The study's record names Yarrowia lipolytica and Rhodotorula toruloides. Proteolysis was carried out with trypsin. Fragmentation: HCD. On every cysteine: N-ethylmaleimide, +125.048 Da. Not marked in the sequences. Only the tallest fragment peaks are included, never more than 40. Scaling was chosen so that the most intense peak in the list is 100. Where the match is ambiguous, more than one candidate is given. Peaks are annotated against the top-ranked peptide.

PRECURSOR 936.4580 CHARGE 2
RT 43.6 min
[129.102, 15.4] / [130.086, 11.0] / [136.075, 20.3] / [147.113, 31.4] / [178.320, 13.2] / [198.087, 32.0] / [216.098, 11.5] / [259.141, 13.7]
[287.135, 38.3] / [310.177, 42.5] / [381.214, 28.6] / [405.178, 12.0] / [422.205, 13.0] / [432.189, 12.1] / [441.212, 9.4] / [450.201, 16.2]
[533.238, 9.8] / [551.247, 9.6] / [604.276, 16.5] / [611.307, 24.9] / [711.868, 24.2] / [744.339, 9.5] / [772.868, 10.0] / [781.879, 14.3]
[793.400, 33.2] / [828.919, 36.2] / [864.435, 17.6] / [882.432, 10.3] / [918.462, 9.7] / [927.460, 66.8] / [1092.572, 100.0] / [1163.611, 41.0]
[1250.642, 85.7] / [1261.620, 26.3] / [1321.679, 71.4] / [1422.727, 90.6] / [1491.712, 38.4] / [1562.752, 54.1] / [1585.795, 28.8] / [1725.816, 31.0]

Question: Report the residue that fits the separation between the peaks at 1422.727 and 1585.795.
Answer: Difference 163.068, in line with tyrosine (Y) (residue mass 163.063).

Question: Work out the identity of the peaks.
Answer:
| m/z | ion |
|---|---|
| 129.102 | y1-H2O+ |
| 130.086 | y1-NH3+ |
| 136.075 | imm. Y |
| 147.113 | y1+ |
| 198.087 | b3-H2O+ |
| 216.098 | b3+ |
| 259.141 | a4+ |
| 287.135 | b4+ |
| 310.177 | y2+ |
| 381.214 | y3+ |
| 422.205 | a5+ |
| 432.189 | b5-H2O+ |
| 450.201 | b5+ |
| 533.238 | b6-H2O+ |
| 551.247 | b6+ |
| 604.276 | b7-H2O+ |
| 611.307 | y5+ |
| 711.868 | y13++ |
| 772.868 | b16-H2O++ |
| 781.879 | b16++ |
| 793.400 | y14++ |
| 828.919 | y15++ |
| 864.435 | y16++ |
| 882.432 | y7+ |
| 927.460 | precursor-H2O++ |
| 1092.572 | y9+ |
| 1163.611 | y10+ |
| 1250.642 | y11+ |
| 1261.620 | b13+ |
| 1321.679 | y12+ |
| 1422.727 | y13+ |
| 1491.712 | b15+ |
| 1562.752 | b16+ |
| 1585.795 | y14+ |
| 1725.816 | b17+ |

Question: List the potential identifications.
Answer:
#1 GSAAYTASAPIRDTEAYK [confident]